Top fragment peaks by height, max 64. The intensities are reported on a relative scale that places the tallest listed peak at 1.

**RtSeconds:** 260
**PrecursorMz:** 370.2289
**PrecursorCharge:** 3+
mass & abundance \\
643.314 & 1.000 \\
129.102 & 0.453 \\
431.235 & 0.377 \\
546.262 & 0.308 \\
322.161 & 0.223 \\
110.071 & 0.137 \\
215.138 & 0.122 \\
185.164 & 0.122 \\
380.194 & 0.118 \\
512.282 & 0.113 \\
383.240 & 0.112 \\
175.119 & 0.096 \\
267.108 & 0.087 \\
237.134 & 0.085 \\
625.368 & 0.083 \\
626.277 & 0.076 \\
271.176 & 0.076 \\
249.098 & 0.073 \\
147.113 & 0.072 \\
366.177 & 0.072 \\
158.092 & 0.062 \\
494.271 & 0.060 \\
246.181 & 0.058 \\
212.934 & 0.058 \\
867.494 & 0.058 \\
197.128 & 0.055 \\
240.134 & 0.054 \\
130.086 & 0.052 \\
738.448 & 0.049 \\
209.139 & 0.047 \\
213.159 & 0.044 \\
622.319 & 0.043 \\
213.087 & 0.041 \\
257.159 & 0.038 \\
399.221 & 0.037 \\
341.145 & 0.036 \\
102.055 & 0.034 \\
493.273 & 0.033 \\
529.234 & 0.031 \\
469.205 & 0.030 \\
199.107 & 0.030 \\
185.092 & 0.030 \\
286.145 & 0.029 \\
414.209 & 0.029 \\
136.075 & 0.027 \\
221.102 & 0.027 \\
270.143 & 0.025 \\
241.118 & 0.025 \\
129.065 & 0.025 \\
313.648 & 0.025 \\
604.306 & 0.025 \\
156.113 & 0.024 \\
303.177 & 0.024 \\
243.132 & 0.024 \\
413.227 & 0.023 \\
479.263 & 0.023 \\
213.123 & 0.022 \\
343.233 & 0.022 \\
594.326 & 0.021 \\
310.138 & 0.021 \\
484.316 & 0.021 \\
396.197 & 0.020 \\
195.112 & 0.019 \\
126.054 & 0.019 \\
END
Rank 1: IKEIIEHVK
Est. probability: 99%
PTMs: none; Elemental formula: C51H89N13O14; Matched intensity: 25%; Bond coverage: 7 of 8; Order taken from the database: I1-K2
Fragment matches: y1 at 147.11, y2 at 246.18, y3 at 383.24, y4 at 512.28, y5 at 625.37, y6 at 738.45, y7 at 867.49, b4 at 484.32, y1-H2O at 129.10, y1-NH3 at 130.09, y4-H2O at 494.27, a3 at 343.23, imm E at 102.06, imm H at 110.07

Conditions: Cleavage enzyme: trypsin. Acquired on Orbitrap Fusion Lumos.